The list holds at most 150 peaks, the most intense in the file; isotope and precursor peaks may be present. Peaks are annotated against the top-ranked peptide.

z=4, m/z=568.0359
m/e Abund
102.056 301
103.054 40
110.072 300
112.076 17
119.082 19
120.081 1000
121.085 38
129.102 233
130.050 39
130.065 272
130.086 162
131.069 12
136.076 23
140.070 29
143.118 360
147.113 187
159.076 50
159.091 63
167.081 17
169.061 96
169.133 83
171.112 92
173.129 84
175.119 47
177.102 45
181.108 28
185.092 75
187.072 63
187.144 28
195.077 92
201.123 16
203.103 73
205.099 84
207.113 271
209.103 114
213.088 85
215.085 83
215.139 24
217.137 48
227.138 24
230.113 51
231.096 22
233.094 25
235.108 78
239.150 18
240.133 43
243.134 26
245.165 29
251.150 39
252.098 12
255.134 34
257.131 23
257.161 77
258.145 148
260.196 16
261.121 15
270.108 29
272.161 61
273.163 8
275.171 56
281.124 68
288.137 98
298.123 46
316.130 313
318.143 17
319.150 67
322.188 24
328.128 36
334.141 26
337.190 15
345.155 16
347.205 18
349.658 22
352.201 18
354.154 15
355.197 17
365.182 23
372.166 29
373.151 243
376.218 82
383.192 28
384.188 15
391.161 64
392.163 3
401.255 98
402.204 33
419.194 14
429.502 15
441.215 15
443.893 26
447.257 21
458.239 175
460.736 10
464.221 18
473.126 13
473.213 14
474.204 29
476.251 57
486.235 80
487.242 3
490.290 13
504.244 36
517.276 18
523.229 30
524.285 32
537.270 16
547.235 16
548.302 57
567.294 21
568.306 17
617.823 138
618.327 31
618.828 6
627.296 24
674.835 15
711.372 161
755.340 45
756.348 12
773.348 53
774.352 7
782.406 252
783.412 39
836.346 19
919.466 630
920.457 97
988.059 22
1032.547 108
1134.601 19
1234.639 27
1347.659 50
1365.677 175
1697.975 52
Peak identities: 102.056 a1, 110.072 H immonium, 120.081 F immonium, 121.085 F immonium 13C, 129.102 y1-H2O, 130.086 y1-NH3, 136.076 Y immonium, 143.118 GI-CO internal, 147.113 y1, 159.076 a2, 169.061 b2-H2O, 171.112 GI internal, 177.102 GF-CO internal, 181.108 HA-CO internal, 185.092 TT-H2O internal, 187.072 b2, 187.144 TI-CO internal, 203.103 TT internal, 205.099 GF internal, 207.113 AY-CO internal, 209.103 HA internal, 213.088 ET-H2O internal, 215.085 MT-H2O internal, 215.139 TI internal, 230.113 TQ internal, 231.096 ET internal, 233.094 MT internal, 235.108 AY internal, 243.134 IE internal, 251.150 IH internal, 257.161 y2-H2O, 258.145 y2-NH3, 272.161 TGL internal, 273.163 TGL internal 13C, 275.171 y2, 316.130 b3-H2O, 322.188 IHA internal, 334.141 b3, 352.201 TIH internal, 372.166 HAY internal, 373.151 b4-H2O, 376.218 y3, 383.192 y7-NH3(2+), 391.161 b4, 392.163 b4 13C, 447.257 y4, 473.213 HAYT internal, 476.251 a5, 486.235 b5-H2O, 487.242 b5-H2O 13C, 504.244 b5, 548.302 y5, 617.823 y11(2+), 618.327 y11(2+) 13C, 618.828 y11(2+) 13C2, 674.835 y12-NH3(2+), 711.372 y6, 773.348 b8-H2O, 774.352 b8-H2O 13C, 782.406 y7, 783.412 y7 13C, 919.466 y8, 1032.547 y9, 1234.639 y11, 1347.659 y12-H2O, 1365.677 y12
Leading candidate: EGFGIETGLMTTIHAYTATQK (0.99)
Mass error: +2.1 ppm
Matched intensity: 74%
Bond coverage: 15 of 20
Precursor neutral mass: 2268.114 Da

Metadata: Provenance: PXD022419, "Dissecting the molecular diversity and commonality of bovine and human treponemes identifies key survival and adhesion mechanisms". Sample details: material: cell pellet. Proteins were subjected to digestion with trypsin. Acquired on Q Exactive.